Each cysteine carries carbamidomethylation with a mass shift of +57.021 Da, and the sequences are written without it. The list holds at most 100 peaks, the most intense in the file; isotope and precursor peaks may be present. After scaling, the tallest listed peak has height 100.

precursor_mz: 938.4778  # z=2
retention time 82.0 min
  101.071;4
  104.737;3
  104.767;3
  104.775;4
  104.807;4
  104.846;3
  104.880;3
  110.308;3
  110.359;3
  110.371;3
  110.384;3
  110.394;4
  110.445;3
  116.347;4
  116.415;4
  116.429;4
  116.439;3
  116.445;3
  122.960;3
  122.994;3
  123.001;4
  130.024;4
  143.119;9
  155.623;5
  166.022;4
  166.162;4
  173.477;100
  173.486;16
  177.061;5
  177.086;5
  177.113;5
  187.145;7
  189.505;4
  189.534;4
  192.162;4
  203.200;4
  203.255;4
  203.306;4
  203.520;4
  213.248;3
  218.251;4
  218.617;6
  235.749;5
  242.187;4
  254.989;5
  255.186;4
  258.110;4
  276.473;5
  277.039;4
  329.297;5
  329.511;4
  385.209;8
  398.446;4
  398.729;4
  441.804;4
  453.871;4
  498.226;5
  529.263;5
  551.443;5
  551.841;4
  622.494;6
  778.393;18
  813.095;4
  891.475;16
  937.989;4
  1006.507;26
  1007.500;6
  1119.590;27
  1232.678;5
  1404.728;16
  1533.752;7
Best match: TLQEGDIIDLGGTMGTVR
P(correct): 0.90
Formula: C78H134N22O29S
Theoretical neutral mass: 1874.9408 Da
Error: +0.1 ppm
Backbone bonds with an ion: 8 of 17
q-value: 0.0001
Protein match: Mechanosensitive ion channel family protein (DVU_1544, Q72BU0)
Location: 638-655
Peak annotations: y8 778.393 | y9 891.475 | y10 1006.507 | y11 1119.590 | y12 1232.678 | y14 1404.728 | y15 1533.752 | b5 529.263 | a2 187.145 | Q immonium 101.071

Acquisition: The specimen is from Nitratidesulfovibrio vulgaris str. Hildenborough. Cell pellets freeze-thaw lysed, deoxycholate, DTT/IAA, in-solution trypsin digestion, BSA spike, C18 ziptip desalting; nanoLC C18 120-min gradient, Orbitrap Fusion positive mode, CID MS2 in ion trap, label-free. Sample details: strain: Hildenborough DSM 644; material: whole cell pellet; treatment: no sulfamethoxazole; dose: 0 µM; medium: hydrogen, acetate, sulfate; time: day 31, late stationary phase; extract: tryptic digest of crude extract. The digest was prepared with trypsin. Acquired on Orbitrap Fusion with HCD.